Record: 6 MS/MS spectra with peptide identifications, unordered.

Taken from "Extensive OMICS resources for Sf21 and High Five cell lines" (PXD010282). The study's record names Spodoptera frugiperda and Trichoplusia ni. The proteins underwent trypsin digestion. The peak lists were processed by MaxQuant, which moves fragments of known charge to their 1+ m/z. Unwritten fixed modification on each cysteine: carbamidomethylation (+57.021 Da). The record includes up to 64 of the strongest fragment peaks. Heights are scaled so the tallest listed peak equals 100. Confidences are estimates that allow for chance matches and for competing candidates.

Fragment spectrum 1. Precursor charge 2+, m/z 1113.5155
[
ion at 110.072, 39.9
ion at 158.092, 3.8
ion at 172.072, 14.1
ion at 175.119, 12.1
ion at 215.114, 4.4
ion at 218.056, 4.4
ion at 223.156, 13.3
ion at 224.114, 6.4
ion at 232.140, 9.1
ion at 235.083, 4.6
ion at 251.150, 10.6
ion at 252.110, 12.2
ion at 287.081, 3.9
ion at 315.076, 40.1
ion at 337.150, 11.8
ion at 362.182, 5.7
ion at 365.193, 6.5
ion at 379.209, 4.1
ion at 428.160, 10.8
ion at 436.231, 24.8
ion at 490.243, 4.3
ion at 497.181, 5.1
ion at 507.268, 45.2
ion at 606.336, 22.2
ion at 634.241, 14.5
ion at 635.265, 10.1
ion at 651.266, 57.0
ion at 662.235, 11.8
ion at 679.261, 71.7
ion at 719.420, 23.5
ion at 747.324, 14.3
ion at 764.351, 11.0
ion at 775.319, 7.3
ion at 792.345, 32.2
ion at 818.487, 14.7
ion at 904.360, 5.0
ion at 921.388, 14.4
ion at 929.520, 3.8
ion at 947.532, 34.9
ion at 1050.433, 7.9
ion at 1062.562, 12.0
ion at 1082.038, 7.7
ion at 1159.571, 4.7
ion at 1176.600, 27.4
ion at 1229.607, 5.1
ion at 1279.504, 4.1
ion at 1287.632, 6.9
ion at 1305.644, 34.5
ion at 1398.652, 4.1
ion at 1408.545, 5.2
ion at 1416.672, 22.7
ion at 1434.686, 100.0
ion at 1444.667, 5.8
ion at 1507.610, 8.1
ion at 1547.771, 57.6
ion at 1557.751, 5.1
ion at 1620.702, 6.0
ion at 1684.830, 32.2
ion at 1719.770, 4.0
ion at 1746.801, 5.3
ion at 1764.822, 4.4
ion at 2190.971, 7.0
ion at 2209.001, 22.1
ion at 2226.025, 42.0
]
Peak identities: y1 +R at 175.12 | y2 +G at 232.14 | y3 +F at 379.21 | y4 +G at 436.23 | y5 +A at 507.27 | y6 +V at 606.34 | y7 +L at 719.42 | y8 +V at 818.49 | y9 +E at 947.53 | y10 +D at 1062.56 | y11 +N at 1176.60 | y12 +E at 1305.64 | y13 +E at 1434.69 | y14 +I at 1547.77 | y15 +H at 1684.83 | b3 +D[-18.0106]GC at 315.08 | b4 +L at 428.16 | b6 +NH at 679.26 | b7 +I at 792.35 | b8 +E at 921.39 | b9 +E at 1050.43 | b11 +ND at 1279.50 | b12 +E at 1408.55 | b13 +V at 1507.61 | b14 +L at 1620.70 | b15 +V at 1719.77 | y1-NH3 at 158.09 | y2-NH3 at 215.11 | y3-NH3 at 362.18 | y5-NH3 at 490.24 | y9-H2O at 929.52 | y11-NH3 at 1159.57 | y12-H2O at 1287.63 | y13-H2O at 1416.67 | b6-NH3 at 662.24 | b7-NH3 at 775.32 | b8-NH3 at 904.36 | a3 at 287.08 | a6 at 651.27 | a7 at 764.35 | precursor at 2226.03 | internal HI-CO at 223.16 | internal NH-CO at 224.11 | internal HI at 251.15 | internal NH at 252.11 | internal LNH at 365.19 | H immonium at 110.07
Likeliest peptide: D[-18.0106]GCLNHIEENDEVLVAGFGR
Estimated confidence: 90%
Other possibilities: n/a
Modifications: dehydration on D1; Precursor mass error: -0.3 ppm; Precursor neutral mass: 2225.016 Da; Residues whose order the peaks leave open: D1-C3

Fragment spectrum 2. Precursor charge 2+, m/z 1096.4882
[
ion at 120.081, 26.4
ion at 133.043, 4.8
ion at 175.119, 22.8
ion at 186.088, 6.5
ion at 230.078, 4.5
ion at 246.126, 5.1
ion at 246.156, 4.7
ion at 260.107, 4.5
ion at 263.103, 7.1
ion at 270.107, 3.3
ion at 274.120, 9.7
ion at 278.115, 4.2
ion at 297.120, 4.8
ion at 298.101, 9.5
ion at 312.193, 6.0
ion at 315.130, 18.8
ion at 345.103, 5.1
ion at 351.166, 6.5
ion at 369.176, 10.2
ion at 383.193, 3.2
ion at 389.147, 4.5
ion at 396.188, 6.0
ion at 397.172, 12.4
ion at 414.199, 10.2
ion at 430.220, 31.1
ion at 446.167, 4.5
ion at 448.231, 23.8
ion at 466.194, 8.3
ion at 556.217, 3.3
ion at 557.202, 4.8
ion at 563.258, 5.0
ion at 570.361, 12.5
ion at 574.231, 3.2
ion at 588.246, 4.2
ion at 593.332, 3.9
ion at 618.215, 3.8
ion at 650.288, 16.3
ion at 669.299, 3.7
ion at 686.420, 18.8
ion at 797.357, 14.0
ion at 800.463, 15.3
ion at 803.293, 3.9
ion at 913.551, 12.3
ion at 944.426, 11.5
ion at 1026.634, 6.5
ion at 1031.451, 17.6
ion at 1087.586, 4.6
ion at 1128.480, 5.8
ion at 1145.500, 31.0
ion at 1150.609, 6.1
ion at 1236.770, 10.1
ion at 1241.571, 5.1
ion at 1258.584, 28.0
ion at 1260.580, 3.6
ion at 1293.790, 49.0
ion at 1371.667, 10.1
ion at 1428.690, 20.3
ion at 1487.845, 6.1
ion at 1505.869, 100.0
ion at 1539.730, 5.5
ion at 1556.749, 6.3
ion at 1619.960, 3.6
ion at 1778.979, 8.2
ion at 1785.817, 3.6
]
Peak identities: y1 +R at 175.12 | y2 +A at 246.16 | y3 +W[+15.9949] at 448.23 | y4 +D at 563.26 | y5 +S at 650.29 | y6 +F at 797.36 | y7 +F at 944.43 | y8 +S at 1031.45 | y9 +N at 1145.50 | y10 +L at 1258.58 | y11 +L at 1371.67 | y12 +G at 1428.69 | y13 +Q at 1556.75 | y16 +GGD at 1785.82 | y3-H2O at 430.22 | y9-NH3 at 1128.48 | y13-NH3 at 1539.73 | b3-H2O at 274.12 | b4-H2O at 389.15 | b5-H2O at 446.17 | b7-H2O at 618.22 | b9-H2O at 803.29 | internal DGG at 230.08 | internal DGGD at 345.10 | internal DQGL at 414.20 | F immonium at 120.08
Likeliest peptide: GSFDGGDQGLLNSFFSDW[+15.9949]AR
Estimated confidence: 90%
Other possibilities: n/a
Modifications: oxidation on W18; Precursor mass error: +0.5 ppm; Precursor neutral mass: 2190.962 Da; Residues whose order the peaks leave open: G1-D4, G5-D7

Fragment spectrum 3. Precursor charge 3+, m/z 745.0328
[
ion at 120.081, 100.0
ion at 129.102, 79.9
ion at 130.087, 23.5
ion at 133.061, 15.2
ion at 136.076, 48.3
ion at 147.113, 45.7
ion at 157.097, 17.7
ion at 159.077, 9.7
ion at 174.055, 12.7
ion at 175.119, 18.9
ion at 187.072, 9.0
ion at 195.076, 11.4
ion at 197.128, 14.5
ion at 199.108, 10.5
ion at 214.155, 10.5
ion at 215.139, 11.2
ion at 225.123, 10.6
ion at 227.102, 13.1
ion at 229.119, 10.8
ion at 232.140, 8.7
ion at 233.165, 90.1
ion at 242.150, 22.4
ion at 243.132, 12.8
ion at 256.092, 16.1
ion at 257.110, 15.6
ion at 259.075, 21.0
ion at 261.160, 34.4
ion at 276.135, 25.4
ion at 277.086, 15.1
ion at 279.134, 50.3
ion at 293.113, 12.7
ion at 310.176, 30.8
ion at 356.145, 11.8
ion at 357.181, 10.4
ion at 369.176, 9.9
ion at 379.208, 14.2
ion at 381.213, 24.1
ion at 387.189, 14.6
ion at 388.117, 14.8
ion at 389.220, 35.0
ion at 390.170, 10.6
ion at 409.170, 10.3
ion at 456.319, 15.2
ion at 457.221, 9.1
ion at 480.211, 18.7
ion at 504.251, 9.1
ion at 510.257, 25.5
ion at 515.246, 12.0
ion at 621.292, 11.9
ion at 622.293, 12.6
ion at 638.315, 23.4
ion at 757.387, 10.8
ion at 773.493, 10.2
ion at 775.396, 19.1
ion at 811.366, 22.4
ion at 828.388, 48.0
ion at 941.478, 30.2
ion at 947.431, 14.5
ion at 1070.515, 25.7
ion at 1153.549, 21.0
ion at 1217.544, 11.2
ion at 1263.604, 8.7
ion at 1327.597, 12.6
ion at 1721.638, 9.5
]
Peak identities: y1 +K at 147.11 | y2 +Y at 310.18 | y3 +A at 381.21 | y4 +E at 510.26 | y5 +Q at 638.32 | y6 +W[+3.9949] at 828.39 | y7 +L at 941.48 | y8 +E at 1070.52 | y9 +M[+15.9949] at 1217.54 | b2 +LF at 261.16 | b3 +Q at 389.22 | b7 at 775.40 | y1-H2O at 129.10 | y1-NH3 at 130.09 | y5-NH3 at 621.29 | y6-NH3 at 811.37 | y9-CH4SO at 1153.55 | y10-H2O at 1327.60 | b7-H2O at 757.39 | a2 at 233.17 | internal SA at 159.08 | internal QL-CO at 214.16 | internal EL-CO at 215.14 | internal EL-H2O at 225.12 | internal LD at 229.12 | internal QL at 242.15 | internal EL at 243.13 | internal M[+15.9949]E-H2O at 259.08 | internal FQ at 276.14 | internal M[+15.9949]E at 277.09 | internal LDSA at 387.19 | internal M[+15.9949]EL at 390.17 | F immonium at 120.08 | Y immonium at 136.08
Likeliest peptide: LFQLDSAIQM[+15.9949]ELW[+3.9949]QEAYK
Estimated confidence: 90%
Other possibilities: n/a
Modifications: oxidation on M10 and oxidation to kynurenine on W13; Precursor mass error: -0.3 ppm; Precursor neutral mass: 2232.077 Da; Residues whose order the peaks leave open: L1-F2, L4-A7, I8-Q9

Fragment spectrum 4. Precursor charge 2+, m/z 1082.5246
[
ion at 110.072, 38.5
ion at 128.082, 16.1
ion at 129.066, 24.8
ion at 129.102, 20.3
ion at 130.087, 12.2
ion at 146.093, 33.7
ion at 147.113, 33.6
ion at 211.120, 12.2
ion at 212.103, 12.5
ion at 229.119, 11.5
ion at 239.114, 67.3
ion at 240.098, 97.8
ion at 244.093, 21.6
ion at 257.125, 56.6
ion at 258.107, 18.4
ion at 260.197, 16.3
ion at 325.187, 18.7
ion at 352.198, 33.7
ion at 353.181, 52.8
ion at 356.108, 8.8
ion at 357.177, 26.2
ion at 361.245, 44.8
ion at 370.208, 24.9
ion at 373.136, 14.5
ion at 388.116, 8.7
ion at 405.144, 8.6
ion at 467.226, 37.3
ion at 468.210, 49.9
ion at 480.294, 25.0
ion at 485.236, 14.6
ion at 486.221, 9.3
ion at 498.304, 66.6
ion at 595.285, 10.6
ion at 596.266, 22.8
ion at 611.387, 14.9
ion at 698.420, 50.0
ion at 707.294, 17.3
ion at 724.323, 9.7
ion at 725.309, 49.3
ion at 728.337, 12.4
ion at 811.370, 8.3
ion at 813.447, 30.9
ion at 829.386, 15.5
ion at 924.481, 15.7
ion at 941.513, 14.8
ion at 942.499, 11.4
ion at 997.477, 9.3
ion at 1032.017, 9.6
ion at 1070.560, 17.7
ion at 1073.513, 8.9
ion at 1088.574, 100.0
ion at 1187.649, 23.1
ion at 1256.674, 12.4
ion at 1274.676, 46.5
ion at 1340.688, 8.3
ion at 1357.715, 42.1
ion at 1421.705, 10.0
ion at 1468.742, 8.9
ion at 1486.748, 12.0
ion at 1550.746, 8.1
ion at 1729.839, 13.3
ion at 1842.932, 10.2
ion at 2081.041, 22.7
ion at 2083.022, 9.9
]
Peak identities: y1 +K at 147.11 | y2 +L at 260.20 | y3 +T at 361.25 | y4 +H at 498.30 | y5 +L at 611.39 | y6 +S at 698.42 | y7 +D at 813.45 | y8 +Q at 941.51 | y9 +F at 1088.57 | y10 +V at 1187.65 | y11 +S at 1274.68 | y12 +M[+15.9949] at 1421.71 | y13 +E at 1550.75 | b2 +QQ at 257.13 | b3 +L at 370.21 | b4 +D at 485.24 | y1-H2O at 129.10 | y1-NH3 at 130.09 | y4-H2O at 480.29 | y8-NH3 at 924.48 | y9-H2O at 1070.56 | y11-H2O at 1256.67 | y12-CH4SO at 1357.72 | y13-CH4SO at 1486.75 | y15-CH4SO at 1729.84 | y16-CH4SO at 1842.93 | b2-H2O at 239.11 | b2-NH3 at 240.10 | b3-H2O at 352.20 | b3-NH3 at 353.18 | b4-H2O at 467.23 | b4-NH3 at 468.21 | b5-H2O at 595.29 | b5-NH3 at 596.27 | b6-H2O at 724.32 | b6-NH3 at 725.31 | precursor-NH3 2+ at 1073.51 | internal LD at 229.12 | internal DQ at 244.09 | internal QE at 258.11 | internal QLD at 357.18 | internal DQE at 373.14 | internal QEM[+15.9949] at 405.14 | internal LDQE at 486.22 | H immonium at 110.07
Likeliest peptide: QQLDQEM[+15.9949]SVFQDSLHTLK picked at isotope +1
Estimated confidence: 99%
Other possibilities: n/a
Modifications: oxidation on M7; Source protein: Prefoldin subunit 5 (LOC118269996, A0A2H1W8K1); Precursor neutral mass: 2163.035 Da (M+1 peak); Residues whose order the peaks leave open: none

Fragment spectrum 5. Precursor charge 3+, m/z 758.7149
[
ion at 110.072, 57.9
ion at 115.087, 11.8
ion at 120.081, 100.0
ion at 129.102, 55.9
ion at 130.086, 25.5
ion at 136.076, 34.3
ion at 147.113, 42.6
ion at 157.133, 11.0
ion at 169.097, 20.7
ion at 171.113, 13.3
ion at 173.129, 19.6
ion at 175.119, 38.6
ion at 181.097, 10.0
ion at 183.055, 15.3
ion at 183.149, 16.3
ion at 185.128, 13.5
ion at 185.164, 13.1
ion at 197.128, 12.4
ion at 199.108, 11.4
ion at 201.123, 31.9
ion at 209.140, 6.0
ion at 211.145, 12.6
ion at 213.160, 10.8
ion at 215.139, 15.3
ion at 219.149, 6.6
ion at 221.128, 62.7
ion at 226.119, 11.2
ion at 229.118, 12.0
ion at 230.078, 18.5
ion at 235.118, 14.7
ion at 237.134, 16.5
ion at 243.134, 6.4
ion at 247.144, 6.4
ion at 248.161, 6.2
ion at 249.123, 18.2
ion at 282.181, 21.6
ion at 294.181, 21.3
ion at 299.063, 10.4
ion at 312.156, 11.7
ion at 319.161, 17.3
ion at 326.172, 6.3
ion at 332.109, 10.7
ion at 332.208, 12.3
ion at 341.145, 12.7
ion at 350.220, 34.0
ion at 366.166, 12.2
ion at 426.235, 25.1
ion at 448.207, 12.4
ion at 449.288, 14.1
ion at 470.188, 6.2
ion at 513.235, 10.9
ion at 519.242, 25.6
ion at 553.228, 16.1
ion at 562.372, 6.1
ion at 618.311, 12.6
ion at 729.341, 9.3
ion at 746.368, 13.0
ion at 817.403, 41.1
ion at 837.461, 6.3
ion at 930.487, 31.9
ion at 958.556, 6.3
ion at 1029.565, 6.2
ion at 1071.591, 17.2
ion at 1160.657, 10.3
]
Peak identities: y1 +K at 147.11 | y3 +GD at 319.16 | y4 +E at 448.21 | y5 +A at 519.24 | y6 +V at 618.31 | y7 +Q at 746.37 | y8 +A at 817.40 | y9 +I at 930.49 | y10 +V at 1029.57 | b2 +TF at 249.12 | y1-H2O at 129.10 | y1-NH3 at 130.09 | y7-NH3 at 729.34 | a2 at 221.13 | internal PQD at 341.15 | internal PTIN at 426.24 | internal PQDE at 470.19 | F immonium at 120.08
Likeliest peptide: TFPTINPQDETVIAQVAEGDK picked at isotope +1
Estimated confidence: 98%
Other possibilities: n/a
Modifications: none; Precursor neutral mass: 2273.123 Da (M+1 peak); Residues whose order the peaks leave open: T1-F2, P3-T11, G19-D20

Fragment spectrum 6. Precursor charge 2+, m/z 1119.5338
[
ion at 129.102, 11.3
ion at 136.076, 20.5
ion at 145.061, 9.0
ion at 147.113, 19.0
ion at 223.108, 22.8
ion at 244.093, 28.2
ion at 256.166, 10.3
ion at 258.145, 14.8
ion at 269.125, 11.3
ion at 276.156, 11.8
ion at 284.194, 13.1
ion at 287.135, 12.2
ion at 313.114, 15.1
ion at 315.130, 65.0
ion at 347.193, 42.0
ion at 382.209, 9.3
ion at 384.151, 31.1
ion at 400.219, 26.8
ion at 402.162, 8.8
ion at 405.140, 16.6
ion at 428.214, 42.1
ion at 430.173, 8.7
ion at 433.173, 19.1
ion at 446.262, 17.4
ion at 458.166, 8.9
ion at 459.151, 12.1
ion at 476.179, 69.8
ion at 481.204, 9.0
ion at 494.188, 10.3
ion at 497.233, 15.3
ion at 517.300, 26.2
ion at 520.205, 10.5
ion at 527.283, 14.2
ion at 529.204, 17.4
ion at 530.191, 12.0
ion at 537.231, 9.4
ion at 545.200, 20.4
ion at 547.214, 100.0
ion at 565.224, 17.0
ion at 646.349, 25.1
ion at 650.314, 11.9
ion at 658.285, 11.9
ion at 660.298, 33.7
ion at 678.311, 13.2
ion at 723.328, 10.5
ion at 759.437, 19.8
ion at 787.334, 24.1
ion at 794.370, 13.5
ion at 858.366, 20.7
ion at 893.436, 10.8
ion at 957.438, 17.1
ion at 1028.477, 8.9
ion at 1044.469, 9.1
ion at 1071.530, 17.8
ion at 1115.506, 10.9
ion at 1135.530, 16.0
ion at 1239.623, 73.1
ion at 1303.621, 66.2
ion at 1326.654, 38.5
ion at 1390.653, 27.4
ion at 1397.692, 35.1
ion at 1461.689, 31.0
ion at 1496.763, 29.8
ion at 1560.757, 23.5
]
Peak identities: y1 +K at 147.11 | y2 +E at 276.16 | y3 +A at 347.19 | y4 +V at 446.26 | y5 +A at 517.30 | y11 at 1135.53 | y13 +PA at 1303.62 | y14 +S at 1390.65 | y15 +A at 1461.69 | y16 +V at 1560.76 | b5 at 494.19 | b6 +A at 565.22 | b7 +I at 678.31 | y1-H2O at 129.10 | y2-H2O at 258.15 | y11-CH4SO at 1071.53 | y13-CH4SO at 1239.62 | y14-CH4SO at 1326.65 | y15-CH4SO at 1397.69 | y16-CH4SO at 1496.76 | b4-H2O at 405.14 | b5-H2O at 476.18 | b6-H2O at 547.21 | b7-H2O at 660.30 | a2 at 223.11 | a6 at 537.23 | a7 at 650.31 | internal N[+0.9840]GA at 244.09 | internal AAI at 256.17 | internal N[+0.9840]GAA at 315.13 | internal PAGGM[+15.9949] at 430.17 | internal GM[+15.9949]DI at 433.17 | internal PAGGM[+15.9949]D at 545.20 | Y immonium at 136.08
Likeliest peptide: SYN[+0.9840]GAAIVASPAGGM[+15.9949]DIEAVAEK
Estimated confidence: 95%
Other possibilities: n/a
Modifications: deamidation on N3 and oxidation on M15; Precursor mass error: +0.4 ppm; Precursor neutral mass: 2237.053 Da; Residues whose order the peaks leave open: S1-A5, P11-A12, G13-E18